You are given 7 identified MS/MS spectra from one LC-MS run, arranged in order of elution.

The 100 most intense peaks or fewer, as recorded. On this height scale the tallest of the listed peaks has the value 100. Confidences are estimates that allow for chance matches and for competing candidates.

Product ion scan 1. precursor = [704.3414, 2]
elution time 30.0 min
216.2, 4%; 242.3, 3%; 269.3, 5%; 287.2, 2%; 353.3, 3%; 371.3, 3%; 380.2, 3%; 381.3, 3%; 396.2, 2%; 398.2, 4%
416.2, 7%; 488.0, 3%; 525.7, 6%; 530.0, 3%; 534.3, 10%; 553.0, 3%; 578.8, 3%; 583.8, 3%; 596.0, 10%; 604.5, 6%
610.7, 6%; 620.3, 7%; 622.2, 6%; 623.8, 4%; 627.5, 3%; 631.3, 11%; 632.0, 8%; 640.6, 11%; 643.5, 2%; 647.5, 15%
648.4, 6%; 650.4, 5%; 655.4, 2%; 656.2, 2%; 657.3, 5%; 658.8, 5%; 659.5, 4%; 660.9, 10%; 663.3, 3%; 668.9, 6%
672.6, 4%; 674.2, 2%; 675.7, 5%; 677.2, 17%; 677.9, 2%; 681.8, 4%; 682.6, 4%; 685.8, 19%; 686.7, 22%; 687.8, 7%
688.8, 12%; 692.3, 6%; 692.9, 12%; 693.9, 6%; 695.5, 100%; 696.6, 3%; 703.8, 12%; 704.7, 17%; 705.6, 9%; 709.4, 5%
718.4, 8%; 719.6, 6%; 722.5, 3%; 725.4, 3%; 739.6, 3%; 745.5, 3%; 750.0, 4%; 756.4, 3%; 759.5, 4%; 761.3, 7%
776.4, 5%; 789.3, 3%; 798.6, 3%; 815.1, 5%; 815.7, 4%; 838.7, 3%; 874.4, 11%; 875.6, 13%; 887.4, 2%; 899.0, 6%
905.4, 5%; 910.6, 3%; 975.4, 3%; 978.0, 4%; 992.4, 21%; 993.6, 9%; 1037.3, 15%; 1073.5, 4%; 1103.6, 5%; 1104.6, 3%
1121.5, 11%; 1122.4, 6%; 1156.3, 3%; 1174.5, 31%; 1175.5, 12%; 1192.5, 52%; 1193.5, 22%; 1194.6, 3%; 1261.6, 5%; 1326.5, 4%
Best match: SKAESEELYHSK
Probability correct: 99%
Cleavages seen: 11 of 11
Stretches of unproven order: none
Peak identities:
287.2,b3
371.3,y3
398.2,b4-H2O
416.2,b4
534.3,y4
631.3,b11 2+
647.5,y5
648.4,y5 13C
660.9,y11 2+
695.5,precursor-H2O 2+
761.3,b7
776.4,y6
874.4,b8
887.4,y7-H2O
905.4,y7
975.4,y8-NH3
992.4,y8
993.6,y8 13C
1103.6,y9-H2O
1104.6,y9-H2O 13C
1121.5,y9
1122.4,y9 13C
1174.5,b10
1192.5,y10
1193.5,y10 13C
1261.6,b11

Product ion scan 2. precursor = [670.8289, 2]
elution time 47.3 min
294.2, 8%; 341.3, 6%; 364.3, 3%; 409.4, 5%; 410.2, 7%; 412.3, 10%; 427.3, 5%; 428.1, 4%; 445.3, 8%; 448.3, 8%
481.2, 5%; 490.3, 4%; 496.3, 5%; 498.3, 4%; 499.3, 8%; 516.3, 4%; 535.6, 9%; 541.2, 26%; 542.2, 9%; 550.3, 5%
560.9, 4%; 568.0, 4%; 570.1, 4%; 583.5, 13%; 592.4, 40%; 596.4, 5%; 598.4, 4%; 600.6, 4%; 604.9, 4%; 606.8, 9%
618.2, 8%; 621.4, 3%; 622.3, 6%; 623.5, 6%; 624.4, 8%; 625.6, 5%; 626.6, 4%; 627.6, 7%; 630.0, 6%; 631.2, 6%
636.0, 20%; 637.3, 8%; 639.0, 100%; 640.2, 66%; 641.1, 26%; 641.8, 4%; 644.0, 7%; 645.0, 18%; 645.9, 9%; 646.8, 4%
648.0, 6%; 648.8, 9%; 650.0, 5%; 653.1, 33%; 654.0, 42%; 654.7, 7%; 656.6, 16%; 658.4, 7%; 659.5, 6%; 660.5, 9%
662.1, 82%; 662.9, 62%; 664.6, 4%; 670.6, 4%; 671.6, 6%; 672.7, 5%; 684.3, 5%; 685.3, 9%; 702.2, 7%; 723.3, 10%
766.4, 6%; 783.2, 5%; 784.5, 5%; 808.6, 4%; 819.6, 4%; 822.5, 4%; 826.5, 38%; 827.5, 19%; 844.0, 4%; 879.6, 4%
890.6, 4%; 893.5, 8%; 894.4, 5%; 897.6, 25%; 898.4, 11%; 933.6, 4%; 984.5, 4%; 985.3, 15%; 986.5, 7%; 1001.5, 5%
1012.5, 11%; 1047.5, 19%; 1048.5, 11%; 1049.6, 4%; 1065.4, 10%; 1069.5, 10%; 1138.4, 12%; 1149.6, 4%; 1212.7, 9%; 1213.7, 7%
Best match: KFGDAVVQSDM[+15.9949]K
Probability correct: 90%
Cleavages seen: 9 of 11
Stretches of unproven order: G3-D4, M11-K12
Peak identities:
294.2,y2
409.4,y3
448.3,b4
496.3,y4
606.8,y11 2+
624.4,y5
662.1,precursor-H2O 2+
723.3,y6
822.5,y7
893.5,y8
894.4,y8 13C
1047.5,b10
1048.5,b10 13C
1065.4,y10
1212.7,y11
1213.7,y11 13C

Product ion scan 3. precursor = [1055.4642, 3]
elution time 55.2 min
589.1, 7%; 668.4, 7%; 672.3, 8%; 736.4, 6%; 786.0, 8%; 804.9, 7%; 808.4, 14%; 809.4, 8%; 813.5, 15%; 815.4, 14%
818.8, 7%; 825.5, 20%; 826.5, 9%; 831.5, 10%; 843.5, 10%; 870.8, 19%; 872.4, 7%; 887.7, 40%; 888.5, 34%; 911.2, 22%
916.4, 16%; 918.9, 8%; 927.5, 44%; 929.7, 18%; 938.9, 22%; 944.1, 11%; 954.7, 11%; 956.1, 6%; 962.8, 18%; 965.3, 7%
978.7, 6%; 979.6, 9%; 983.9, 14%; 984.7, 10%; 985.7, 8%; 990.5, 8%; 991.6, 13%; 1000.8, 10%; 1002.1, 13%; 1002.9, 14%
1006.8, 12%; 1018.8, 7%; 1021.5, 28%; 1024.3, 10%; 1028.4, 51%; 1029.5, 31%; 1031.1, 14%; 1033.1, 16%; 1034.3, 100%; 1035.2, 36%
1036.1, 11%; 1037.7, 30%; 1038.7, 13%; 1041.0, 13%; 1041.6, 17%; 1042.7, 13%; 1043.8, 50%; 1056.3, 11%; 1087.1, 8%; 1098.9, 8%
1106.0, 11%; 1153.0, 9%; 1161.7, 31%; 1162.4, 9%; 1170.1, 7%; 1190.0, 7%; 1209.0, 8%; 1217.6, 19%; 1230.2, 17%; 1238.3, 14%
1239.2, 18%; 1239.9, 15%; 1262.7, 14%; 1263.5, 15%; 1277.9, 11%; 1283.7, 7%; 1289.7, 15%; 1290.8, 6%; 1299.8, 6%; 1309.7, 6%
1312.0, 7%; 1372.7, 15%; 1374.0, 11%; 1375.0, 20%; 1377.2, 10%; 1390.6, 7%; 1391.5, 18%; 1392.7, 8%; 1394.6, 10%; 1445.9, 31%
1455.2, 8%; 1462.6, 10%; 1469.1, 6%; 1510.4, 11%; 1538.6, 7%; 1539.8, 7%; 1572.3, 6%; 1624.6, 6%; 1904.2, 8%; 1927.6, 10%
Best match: TNSDSALHQSTM[+15.9949]TPSQAESFTGGSQDAHQK
Probability correct: 99%
Cleavages seen: 13 of 29
Stretches of unproven order: T1-H8, T11-M12, P14-Q16, S19-F20, S24-A27, Q29-K30
Peak identities:
672.3,b7-NH3
808.4,b8-H2O
809.4,b8-H2O 13C
813.5,y7
887.7,b17 2+ or y25 3+
927.5,y9
938.9,y18 2+
954.7,b9
1028.4,y10
1029.5,y10 13C
1041.6,b10
1042.7,b10 13C
1106.0,y21 2+
1170.1,y22 2+
1262.7,y12
1289.7,b12
1290.8,b12 13C
1372.7,b13-H2O
1377.2,b27 2+
1390.6,b13
1391.5,y13
1392.7,y13 13C
1445.9,b28 2+
1462.6,y14

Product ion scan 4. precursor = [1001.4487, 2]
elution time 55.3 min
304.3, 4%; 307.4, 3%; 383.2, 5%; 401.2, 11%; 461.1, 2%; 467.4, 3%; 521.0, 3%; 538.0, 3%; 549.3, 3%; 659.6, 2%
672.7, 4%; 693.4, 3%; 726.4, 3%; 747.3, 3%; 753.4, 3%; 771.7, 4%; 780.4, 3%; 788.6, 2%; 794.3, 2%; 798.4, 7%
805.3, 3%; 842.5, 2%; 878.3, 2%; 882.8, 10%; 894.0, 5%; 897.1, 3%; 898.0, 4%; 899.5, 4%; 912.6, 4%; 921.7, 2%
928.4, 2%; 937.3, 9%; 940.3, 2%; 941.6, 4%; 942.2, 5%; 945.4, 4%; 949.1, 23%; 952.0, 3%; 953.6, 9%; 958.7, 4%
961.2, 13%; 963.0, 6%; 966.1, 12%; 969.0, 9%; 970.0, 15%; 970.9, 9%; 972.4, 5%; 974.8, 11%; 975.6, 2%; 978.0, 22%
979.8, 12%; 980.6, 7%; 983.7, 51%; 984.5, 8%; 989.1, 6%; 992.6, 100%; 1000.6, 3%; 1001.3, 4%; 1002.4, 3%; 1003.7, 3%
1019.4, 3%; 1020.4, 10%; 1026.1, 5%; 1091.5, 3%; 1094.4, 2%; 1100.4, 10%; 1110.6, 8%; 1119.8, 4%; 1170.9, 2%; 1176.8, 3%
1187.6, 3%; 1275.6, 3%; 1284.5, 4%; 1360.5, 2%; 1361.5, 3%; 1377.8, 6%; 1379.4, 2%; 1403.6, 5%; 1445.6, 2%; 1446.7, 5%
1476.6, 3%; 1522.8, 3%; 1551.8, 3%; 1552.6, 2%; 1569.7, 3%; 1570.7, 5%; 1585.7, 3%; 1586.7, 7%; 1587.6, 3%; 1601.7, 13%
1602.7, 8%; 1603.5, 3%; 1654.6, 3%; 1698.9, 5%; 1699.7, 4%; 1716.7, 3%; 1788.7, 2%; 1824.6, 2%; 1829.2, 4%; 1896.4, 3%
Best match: ERDHSPTPSVFNSDEER
Probability correct: 98%
Cleavages seen: 6 of 16
Stretches of unproven order: H4-S5, P6-D14, E16-R17
Peak identities:
304.3,y2
383.2,b3-H2O
401.2,b3
805.3,b7-H2O
878.3,y7-H2O
937.3,y16 2+
992.6,precursor-H2O 2+
1377.8,y12
1446.7,y13-H2O
1551.8,b14-H2O
1569.7,b14
1601.7,y14
1602.7,y14 13C
1716.7,y15

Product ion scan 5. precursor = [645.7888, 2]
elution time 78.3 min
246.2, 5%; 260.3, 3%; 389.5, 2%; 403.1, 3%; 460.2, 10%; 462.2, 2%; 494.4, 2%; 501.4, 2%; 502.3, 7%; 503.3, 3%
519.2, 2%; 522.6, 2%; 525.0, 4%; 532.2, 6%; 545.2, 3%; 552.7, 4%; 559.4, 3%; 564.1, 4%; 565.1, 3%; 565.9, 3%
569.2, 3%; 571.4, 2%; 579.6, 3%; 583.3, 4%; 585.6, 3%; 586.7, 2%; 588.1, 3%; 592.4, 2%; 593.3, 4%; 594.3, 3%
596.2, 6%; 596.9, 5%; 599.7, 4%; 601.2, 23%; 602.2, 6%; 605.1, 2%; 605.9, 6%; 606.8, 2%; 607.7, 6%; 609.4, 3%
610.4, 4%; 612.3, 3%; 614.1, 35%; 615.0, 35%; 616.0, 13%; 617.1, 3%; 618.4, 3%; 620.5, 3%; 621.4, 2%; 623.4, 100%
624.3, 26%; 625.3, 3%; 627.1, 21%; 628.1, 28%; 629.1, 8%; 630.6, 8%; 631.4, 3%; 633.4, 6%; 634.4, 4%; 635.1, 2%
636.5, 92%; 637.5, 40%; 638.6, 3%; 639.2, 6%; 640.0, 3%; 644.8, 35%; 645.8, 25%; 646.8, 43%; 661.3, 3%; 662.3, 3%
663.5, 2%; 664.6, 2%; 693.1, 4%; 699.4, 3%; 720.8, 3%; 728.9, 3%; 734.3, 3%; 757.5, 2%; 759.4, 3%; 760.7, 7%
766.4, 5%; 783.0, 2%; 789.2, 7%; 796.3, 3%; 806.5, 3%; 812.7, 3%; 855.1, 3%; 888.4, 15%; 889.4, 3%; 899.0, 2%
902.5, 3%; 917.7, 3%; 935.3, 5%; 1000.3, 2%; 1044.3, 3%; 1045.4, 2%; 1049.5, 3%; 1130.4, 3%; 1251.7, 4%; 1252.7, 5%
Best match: ADSEEEGAVELAA
Probability correct: 95%
Cleavages seen: 5 of 12
Stretches of unproven order: A1-E4, G7-A8, V9-L11
Peak identities:
246.2,a3
502.3,y5
503.3,y5 13C
532.2,b5
636.5,precursor-H2O 2+
661.3,b6
759.4,y8
789.2,b8
888.4,y9
889.4,y9 13C
1130.4,b11

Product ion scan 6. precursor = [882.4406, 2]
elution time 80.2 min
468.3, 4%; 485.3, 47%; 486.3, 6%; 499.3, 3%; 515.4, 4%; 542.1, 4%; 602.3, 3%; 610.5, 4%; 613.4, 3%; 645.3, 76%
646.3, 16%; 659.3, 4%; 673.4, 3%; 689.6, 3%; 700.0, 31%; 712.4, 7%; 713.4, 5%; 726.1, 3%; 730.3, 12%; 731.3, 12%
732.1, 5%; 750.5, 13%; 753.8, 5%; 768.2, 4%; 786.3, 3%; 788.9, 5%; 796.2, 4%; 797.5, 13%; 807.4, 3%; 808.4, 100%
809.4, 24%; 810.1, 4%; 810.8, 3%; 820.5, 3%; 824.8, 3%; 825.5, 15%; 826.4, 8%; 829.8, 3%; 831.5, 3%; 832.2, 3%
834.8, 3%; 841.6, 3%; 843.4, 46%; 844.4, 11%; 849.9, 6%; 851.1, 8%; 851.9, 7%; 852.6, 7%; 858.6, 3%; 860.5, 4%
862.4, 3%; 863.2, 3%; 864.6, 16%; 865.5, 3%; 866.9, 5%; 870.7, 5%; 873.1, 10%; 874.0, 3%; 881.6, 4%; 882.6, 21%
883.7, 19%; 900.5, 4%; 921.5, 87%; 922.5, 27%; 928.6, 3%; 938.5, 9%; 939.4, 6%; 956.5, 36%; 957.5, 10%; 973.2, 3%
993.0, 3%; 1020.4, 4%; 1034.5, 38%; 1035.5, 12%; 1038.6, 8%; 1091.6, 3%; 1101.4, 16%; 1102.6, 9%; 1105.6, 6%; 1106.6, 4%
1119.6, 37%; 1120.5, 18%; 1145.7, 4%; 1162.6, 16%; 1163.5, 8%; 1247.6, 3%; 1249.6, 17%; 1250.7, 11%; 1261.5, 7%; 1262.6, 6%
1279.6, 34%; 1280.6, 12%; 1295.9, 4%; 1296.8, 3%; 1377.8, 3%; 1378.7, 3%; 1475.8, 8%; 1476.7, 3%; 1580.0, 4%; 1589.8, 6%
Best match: AVSEQSGAIIYC[+57.0215]PVNR
Probability correct: 99%
Cleavages seen: 11 of 15
Stretches of unproven order: A1-V2, S3-Q5, P13-V14
Peak identities:
468.3,y4-NH3
485.3,y4
486.3,y4 13C
602.3,b6
645.3,y5
646.3,y5 13C
659.3,b7
712.4,b8-H2O
730.3,b8
797.5,y14 2+
808.4,y6
809.4,y6 13C
825.5,b9-H2O
843.4,b9
844.4,b9 13C
921.5,y7
922.5,y7 13C
938.5,b10-H2O
956.5,b10
957.5,b10 13C
1034.5,y8
1035.5,y8 13C
1091.6,a11
1105.6,y9
1106.6,y9 13C
1119.6,b11
1120.5,b11 13C
1162.6,y10
1163.5,y10 13C
1249.6,y11
1250.7,y11 13C
1261.5,b12-H2O
1279.6,b12
1280.6,b12 13C
1475.8,b14
1476.7,b14 13C
1589.8,b15

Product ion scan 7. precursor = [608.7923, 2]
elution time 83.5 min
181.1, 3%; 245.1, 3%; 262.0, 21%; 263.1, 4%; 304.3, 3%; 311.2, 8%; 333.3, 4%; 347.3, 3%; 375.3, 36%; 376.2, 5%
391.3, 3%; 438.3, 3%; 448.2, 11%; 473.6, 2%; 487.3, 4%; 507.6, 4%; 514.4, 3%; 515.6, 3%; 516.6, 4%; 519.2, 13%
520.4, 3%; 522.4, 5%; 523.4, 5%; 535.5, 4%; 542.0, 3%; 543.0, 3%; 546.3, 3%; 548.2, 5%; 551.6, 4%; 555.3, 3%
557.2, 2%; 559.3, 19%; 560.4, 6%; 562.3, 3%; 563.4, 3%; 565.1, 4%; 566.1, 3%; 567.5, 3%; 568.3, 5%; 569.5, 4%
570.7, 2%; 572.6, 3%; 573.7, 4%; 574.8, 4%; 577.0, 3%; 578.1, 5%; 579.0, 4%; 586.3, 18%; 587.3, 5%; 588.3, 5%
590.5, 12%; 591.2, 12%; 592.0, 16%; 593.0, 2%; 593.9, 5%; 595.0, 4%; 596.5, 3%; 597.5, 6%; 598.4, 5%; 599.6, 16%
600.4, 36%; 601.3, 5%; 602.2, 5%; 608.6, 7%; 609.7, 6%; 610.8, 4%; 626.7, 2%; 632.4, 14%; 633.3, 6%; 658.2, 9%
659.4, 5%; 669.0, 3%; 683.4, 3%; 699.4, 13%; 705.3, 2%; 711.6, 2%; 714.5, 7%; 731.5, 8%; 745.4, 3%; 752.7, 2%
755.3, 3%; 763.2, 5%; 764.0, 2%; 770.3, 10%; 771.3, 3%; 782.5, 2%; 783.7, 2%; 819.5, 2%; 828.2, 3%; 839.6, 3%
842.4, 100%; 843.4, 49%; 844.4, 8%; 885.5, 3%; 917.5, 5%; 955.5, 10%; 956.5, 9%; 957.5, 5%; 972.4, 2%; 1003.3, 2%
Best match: NM[+15.9949]IPWPASER
Probability correct: 99%
Cleavages seen: 5 of 9
Stretches of unproven order: N1-M2, A7-R10
Peak identities:
245.1,b2-NH3
262.0,b2
347.3,a3
375.3,b3
376.2,b3 13C
559.3,y5
560.4,y5 13C
599.6,precursor-H2O 2+
658.2,b5
745.4,y6
755.3,b6
842.4,y7
843.4,y7 13C
955.5,y8

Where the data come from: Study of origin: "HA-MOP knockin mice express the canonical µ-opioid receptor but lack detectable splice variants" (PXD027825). The sample originates from Mus musculus. Experimental condition: material: brain HA immunoprecipitate, HA-MOP gel band; genotype: HA-MOP knock-in (HA-tagged Oprm1); treatment: fentanyl; dose: 300 µg/kg i.p; time: 15 min; extract: anti-HA immunoprecipitation, in-gel tryptic digest. Protein cleavage by trypsin. The fragmentation method was CID, and the measurements were made on LTQ Orbitrap Velos. The fragment scans are low resolution (about ±0.5 m/z).